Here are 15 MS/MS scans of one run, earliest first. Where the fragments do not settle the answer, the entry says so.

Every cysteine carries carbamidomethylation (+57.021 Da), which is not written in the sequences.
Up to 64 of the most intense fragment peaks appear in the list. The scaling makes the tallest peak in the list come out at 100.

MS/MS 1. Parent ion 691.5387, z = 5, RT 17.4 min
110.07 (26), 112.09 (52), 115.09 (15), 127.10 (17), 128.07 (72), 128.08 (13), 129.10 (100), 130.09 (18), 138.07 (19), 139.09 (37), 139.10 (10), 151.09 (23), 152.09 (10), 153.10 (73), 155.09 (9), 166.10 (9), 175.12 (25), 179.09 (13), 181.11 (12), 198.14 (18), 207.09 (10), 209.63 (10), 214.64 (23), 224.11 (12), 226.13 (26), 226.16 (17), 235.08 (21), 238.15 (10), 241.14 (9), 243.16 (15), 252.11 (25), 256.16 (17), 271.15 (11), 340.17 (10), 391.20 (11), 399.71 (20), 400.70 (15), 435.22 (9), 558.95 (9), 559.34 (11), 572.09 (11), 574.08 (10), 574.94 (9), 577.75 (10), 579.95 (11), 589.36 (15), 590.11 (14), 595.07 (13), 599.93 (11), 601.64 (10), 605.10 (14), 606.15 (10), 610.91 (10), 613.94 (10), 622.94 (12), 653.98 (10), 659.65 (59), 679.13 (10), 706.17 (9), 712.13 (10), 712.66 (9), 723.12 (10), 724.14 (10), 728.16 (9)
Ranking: unknown
Measured neutral mass: 3452.657 Da

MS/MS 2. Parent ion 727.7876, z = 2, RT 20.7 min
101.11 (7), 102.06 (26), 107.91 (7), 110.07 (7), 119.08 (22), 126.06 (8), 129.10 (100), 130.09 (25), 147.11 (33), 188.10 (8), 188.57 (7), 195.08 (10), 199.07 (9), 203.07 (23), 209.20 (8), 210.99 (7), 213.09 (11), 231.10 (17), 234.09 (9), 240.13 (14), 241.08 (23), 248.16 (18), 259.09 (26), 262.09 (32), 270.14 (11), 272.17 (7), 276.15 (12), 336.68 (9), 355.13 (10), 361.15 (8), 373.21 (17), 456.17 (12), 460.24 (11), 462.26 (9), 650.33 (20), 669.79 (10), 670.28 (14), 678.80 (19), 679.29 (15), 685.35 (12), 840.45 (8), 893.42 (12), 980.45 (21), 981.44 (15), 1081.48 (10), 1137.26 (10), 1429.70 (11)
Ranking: no confident match
Measured neutral mass: 1453.561 Da

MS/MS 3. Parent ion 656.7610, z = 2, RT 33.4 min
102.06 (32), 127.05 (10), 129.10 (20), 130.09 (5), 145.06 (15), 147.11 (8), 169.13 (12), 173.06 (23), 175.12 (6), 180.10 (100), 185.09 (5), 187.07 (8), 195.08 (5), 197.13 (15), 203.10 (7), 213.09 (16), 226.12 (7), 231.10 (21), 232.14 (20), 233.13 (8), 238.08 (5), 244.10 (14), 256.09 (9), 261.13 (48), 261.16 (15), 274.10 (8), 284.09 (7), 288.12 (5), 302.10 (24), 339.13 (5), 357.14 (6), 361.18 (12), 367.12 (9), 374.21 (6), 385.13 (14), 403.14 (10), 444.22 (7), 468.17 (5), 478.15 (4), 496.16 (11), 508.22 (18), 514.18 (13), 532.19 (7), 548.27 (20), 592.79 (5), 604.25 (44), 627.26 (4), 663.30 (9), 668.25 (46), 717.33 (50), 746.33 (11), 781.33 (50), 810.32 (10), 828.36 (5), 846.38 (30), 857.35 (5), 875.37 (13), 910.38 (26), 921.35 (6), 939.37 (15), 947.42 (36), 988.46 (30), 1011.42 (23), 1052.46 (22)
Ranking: unassigned
Measured neutral mass: 1311.507 Da
Several fragments fit a peptide of similar m/z: LM(ox)IEM(ox)DGTENK (2+), giving y(1) 147.11, b(2) 261.13, y(2) 261.16, b(3) 374.21, y(5) 548.27, y(6) 663.30, y(7) 810.32, y(8) 939.37, y(9) 1052.46

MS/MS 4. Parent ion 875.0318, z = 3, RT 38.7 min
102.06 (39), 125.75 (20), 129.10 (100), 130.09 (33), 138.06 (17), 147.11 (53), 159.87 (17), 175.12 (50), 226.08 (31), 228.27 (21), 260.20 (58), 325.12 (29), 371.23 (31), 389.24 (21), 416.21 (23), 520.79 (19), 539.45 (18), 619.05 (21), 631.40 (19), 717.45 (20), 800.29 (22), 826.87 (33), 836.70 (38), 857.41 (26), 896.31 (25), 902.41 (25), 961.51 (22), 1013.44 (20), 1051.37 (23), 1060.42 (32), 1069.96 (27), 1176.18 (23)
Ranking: unidentified
Measured neutral mass: 2622.074 Da

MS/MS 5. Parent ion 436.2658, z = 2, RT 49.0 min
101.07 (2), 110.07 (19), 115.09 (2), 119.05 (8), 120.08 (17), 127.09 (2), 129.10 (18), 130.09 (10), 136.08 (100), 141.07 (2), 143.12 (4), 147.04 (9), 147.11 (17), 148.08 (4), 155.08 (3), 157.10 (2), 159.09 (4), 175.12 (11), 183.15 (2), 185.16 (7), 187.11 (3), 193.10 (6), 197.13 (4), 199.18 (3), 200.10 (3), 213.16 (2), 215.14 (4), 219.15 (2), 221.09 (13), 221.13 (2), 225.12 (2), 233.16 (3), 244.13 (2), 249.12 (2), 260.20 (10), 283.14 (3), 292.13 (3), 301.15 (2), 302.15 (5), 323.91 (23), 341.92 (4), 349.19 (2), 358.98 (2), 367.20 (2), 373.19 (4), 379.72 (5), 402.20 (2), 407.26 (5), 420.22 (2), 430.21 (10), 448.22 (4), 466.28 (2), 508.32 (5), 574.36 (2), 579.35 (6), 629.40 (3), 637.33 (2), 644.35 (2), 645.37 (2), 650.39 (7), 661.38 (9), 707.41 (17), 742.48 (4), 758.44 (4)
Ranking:
1. LPSSNLLK	strong
Theoretical neutral mass: 870.5175 Da
Precursor error: -0.5 ppm
Matched intensity: 21%
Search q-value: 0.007
Measured neutral mass: 870.517 Da
Matched peaks:
129.10  y(1)-H2O
707.41  b(7)-H2O
147.11  y(1)
130.09  y(1)-NH3
260.20  y(2)
661.38  y(6)
379.72  y(7)++
758.44  y(7)
574.36  y(5)
183.15  a(2)
367.20  b(4)-H2O

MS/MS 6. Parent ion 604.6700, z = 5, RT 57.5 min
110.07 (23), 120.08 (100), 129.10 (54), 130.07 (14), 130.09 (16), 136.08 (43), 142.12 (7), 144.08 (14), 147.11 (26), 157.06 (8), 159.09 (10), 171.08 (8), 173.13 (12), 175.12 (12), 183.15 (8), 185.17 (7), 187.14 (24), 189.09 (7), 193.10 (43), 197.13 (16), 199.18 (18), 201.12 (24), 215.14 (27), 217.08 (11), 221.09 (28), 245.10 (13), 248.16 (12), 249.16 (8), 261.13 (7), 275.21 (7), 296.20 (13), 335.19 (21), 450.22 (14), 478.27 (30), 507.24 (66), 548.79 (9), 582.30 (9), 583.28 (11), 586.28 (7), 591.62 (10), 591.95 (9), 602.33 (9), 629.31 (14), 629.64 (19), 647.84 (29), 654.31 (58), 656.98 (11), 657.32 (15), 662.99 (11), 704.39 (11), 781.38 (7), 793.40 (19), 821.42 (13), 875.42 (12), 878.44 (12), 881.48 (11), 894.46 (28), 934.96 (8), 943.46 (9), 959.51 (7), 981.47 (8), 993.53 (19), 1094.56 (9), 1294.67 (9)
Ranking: no reliable match
Measured neutral mass: 3018.314 Da

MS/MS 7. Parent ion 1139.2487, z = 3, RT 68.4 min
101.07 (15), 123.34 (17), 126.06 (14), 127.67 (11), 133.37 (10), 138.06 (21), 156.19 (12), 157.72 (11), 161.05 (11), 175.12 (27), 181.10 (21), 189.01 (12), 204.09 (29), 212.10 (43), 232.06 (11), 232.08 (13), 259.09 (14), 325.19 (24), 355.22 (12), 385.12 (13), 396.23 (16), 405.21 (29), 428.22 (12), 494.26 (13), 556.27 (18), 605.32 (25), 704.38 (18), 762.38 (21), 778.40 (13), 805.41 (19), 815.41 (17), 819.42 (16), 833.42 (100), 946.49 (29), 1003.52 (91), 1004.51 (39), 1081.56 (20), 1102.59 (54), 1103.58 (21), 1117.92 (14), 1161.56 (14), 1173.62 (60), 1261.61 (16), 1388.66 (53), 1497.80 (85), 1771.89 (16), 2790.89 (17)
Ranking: no reliable match
Measured neutral mass: 3414.724 Da

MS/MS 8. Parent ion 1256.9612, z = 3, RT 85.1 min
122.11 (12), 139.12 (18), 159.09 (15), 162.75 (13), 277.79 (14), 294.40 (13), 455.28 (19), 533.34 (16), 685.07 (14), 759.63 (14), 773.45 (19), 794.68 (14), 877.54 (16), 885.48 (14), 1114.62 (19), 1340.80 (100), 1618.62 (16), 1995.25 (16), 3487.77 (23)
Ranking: unidentified
Measured neutral mass: 3767.862 Da

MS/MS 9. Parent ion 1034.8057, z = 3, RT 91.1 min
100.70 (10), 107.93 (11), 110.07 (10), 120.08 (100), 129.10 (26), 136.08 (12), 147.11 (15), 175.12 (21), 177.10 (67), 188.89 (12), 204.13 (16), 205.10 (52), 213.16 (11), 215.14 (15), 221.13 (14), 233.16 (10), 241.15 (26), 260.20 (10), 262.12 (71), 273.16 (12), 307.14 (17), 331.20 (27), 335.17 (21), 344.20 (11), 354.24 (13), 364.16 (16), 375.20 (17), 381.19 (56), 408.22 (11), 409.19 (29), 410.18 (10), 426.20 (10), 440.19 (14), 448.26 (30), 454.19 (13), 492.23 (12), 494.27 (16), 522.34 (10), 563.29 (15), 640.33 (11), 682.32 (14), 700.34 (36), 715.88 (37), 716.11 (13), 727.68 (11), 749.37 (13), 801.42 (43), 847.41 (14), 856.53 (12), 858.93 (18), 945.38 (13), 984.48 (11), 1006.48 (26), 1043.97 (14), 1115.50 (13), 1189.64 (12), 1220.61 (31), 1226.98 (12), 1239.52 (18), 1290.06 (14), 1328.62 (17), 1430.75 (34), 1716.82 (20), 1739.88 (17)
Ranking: unidentified
Measured neutral mass: 3101.395 Da

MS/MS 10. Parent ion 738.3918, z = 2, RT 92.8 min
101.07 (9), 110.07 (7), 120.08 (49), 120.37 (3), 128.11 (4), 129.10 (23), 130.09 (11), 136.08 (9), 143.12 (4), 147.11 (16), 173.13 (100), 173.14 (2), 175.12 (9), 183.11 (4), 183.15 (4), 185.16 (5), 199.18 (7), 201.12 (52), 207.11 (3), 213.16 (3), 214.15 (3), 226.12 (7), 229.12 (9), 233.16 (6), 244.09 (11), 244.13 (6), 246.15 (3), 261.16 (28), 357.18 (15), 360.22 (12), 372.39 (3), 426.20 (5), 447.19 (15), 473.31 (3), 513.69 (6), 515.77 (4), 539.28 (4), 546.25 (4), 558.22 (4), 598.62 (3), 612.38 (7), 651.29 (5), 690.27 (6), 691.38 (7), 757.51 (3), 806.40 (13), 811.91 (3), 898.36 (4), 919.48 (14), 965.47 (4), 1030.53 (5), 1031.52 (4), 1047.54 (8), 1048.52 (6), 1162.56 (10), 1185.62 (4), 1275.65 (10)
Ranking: unassigned
Measured neutral mass: 1474.769 Da

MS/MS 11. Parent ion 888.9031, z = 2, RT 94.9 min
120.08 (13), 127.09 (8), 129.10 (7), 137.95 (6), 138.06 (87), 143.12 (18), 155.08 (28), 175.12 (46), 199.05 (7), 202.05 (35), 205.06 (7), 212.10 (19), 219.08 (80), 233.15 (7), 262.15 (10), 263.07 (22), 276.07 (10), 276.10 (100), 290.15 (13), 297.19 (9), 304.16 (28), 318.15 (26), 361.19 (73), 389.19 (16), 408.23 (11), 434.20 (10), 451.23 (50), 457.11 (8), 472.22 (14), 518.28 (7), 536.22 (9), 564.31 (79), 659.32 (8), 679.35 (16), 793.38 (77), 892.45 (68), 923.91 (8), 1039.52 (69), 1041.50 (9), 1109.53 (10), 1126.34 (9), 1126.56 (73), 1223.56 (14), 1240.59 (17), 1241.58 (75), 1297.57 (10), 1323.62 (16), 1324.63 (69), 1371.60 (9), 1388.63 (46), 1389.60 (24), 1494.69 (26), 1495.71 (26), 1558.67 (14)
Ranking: unknown
Measured neutral mass: 1775.792 Da

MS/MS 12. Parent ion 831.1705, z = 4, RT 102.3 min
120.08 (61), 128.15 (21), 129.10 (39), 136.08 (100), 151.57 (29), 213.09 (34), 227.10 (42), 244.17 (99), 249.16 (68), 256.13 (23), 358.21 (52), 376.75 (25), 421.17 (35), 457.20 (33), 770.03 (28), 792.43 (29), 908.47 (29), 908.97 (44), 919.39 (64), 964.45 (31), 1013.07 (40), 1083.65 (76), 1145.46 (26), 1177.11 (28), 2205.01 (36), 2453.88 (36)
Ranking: none found
Measured neutral mass: 3320.653 Da

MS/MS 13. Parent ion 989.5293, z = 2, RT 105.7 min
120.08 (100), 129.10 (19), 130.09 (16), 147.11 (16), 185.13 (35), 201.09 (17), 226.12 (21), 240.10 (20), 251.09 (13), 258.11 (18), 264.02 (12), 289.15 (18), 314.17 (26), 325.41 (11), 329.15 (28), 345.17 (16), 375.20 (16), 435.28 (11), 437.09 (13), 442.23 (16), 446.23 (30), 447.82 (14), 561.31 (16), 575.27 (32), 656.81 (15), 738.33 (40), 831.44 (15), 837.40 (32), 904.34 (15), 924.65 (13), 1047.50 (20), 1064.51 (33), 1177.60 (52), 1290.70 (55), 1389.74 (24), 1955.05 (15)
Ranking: unassigned
Measured neutral mass: 1977.044 Da

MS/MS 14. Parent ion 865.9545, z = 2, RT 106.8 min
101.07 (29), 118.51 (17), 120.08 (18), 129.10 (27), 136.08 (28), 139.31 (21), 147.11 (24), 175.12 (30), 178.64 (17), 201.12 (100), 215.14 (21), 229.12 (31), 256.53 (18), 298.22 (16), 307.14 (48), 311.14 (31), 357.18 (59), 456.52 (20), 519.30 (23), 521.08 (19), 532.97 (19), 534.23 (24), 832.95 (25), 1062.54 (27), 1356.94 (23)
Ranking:
1. DIQAQIDSIVELVCK	strong
Theoretical neutral mass: 1729.8920 Da
Precursor error: +1.4 ppm
Matched intensity: 52%
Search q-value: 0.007
Measured neutral mass: 1729.894 Da
Matched peaks:
201.12  a(2)
357.18  b(3)
307.14  y(2)
229.12  b(2)
101.07  imm. Q
129.10  y(1)-H2O
1062.54  y(9)
147.11  y(1)
519.30  y(4)

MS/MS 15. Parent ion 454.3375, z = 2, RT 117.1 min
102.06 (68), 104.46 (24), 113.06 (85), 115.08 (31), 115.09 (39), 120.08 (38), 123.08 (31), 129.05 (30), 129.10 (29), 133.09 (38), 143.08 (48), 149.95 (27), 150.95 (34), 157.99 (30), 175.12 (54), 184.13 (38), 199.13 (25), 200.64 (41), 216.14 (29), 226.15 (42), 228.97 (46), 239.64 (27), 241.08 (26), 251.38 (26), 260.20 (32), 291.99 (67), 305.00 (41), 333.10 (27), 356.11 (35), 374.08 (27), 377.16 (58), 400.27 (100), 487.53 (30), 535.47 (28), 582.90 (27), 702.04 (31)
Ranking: no peptide assigned
Measured neutral mass: 906.660 Da

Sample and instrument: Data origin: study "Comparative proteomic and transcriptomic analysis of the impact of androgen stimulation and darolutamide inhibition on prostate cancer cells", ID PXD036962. The material is from Homo sapiens. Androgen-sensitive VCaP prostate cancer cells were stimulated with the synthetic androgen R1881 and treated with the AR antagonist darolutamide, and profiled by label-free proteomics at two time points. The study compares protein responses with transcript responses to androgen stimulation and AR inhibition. The sample: strain: VCaP; material: prostate cancer cell line. Digestion enzyme: trypsin. Spectra were acquired by HCD fragmentation; the instrument was Q Exactive Plus.